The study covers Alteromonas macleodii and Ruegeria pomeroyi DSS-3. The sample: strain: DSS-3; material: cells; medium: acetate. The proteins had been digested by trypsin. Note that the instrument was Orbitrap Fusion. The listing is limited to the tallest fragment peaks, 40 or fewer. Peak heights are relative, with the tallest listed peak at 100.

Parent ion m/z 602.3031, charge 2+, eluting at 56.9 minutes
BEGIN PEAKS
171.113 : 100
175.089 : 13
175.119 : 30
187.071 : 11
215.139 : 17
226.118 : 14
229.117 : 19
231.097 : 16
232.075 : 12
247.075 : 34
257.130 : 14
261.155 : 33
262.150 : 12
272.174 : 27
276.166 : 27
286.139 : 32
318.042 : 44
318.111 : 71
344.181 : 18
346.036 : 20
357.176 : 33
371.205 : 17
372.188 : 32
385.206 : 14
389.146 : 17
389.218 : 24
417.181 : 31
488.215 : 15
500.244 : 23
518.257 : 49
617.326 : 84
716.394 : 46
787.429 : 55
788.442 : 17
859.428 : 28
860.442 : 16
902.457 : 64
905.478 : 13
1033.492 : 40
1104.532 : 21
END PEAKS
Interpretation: VAMDAVVEQNK 99%
Elemental formula: C50H86N14O18S
Theoretical neutral mass: 1202.5965 Da
Bonds covered: 9 of 10
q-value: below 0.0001
Protein: Pyruvate carboxylase (pyc, Q5LU87)
Location: 657-667
Fragment matches:
- 171.113: b2
- 617.326: y5
- 318.111: internal AMD
- 902.457: y8
- 787.429: y7
- 518.257: y4
- 716.394: y6
- 1033.492: y9
- 247.075: internal MD
- 357.176: internal VEQ
- 261.155: y2
- 372.188: y3-NH3
- 286.139: internal DAV
- 417.181: b4
- 389.218: y3
- 500.244: y4-H2O
- 1104.532: y10
- 229.117: internal VE
- 371.205: y3-H2O
- 389.146: internal AMDA
- 488.215: b5
- 385.206: internal DAVV
- 187.071: internal DA